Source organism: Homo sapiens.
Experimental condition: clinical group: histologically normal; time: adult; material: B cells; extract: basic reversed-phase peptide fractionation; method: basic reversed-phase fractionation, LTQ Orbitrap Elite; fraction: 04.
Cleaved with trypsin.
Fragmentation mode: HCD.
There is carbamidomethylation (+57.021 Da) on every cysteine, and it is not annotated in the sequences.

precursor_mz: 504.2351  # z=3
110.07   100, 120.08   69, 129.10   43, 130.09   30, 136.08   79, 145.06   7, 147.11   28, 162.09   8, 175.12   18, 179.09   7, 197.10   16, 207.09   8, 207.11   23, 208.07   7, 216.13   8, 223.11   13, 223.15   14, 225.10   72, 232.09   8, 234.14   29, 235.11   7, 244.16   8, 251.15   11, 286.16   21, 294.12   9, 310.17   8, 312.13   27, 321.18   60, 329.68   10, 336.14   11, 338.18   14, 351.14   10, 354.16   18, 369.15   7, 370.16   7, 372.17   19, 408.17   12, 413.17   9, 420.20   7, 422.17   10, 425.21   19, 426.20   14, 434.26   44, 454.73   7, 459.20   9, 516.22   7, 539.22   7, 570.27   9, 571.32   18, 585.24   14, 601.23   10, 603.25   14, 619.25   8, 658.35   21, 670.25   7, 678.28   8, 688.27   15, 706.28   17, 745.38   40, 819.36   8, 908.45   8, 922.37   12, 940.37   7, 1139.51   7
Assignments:
m/z 110.07: immonium H
m/z 120.08: immonium F
m/z 129.10: y1-H2O
m/z 130.09: y1-NH3
m/z 136.08: immonium Y
m/z 145.06: int SG
m/z 147.11: y1
m/z 197.10: int SH-CO
m/z 207.09: int SH-H2O
m/z 207.11: a2
m/z 216.13: y2-H2O
m/z 223.15: int HI-CO
m/z 225.10: int SH
m/z 232.09: int SGS
m/z 234.14: y2
m/z 235.11: b2
m/z 251.15: int HI
m/z 286.16: y5^2+
m/z 294.12: int SHS-H2O
m/z 312.13: int SHS
m/z 321.18: y3
m/z 329.68: y6^2+
m/z 338.18: int SHI
m/z 354.16: b3-H2O
m/z 369.15: int SHSG
m/z 372.17: b3
m/z 425.21: int SSHI
m/z 426.20: y12^3+
m/z 434.26: y4
m/z 454.73: y8^2+
m/z 459.20: b4
m/z 516.22: b5
m/z 539.22: b10^2+
m/z 570.27: y11^2+
m/z 571.32: y5
m/z 585.24: b6-H2O
m/z 603.25: b6
m/z 658.35: y6
m/z 745.38: y7
m/z 908.45: y8
m/z 922.37: b9-H2O
Candidate peptides:
#1 FSHSGSYSSHISSK, 99%
Mods: none; Chemical formula: C65H95N19O23; Calculated mass: 1509.6848 Da; Share of listed intensity explained: 81%; Neutral mass: 1509.683 Da; Order not shown by the fragments: F1-S2